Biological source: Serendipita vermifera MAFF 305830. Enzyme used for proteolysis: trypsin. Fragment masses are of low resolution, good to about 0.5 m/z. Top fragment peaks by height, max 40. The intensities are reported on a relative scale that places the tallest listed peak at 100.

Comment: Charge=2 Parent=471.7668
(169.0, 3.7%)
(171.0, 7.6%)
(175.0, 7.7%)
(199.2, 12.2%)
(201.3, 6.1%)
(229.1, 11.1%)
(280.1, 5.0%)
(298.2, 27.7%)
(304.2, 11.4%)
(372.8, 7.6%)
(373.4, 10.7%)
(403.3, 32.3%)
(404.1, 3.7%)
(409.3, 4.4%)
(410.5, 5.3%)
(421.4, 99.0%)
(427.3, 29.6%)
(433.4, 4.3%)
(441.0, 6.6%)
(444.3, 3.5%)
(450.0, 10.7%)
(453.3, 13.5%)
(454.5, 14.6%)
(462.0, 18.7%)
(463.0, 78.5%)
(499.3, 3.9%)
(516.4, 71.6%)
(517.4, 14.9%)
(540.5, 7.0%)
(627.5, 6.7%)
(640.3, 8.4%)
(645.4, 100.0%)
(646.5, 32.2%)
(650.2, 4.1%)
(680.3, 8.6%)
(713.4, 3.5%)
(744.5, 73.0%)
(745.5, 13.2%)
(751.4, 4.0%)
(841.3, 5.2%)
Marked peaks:
304.2 → y2
403.3 → y3
516.4 → y4
645.4 → y5
744.5 → y6
372.8 → y6++
421.4 → y7++
199.2 → b2
298.2 → b3
427.3 → b4
499.3 → y4-NH3
627.5 → y5-H2O
280.1 → b3-H2O
409.3 → b4-H2O
463.0 → precursor-H2O++
404.1 → y3 iso1
517.4 → y4 iso1
646.5 → y5 iso1
745.5 → y6 iso1
Top candidate: TPVELVER
Match confidence: almost certain, 99%
Could also be: none found
Chemical formula: C41H71N11O14
Theoretical neutral mass: 941.5182 Da
Explained intensity: 79%
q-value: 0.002
Source protein: Uncharacterized protein (M408DRAFT_202700, A0A0C3B333)
Position in protein: 23-30
Species: Serendipita vermifera
Specificity: one end was not made by the enzyme
Stretches of unproven order: E7-R8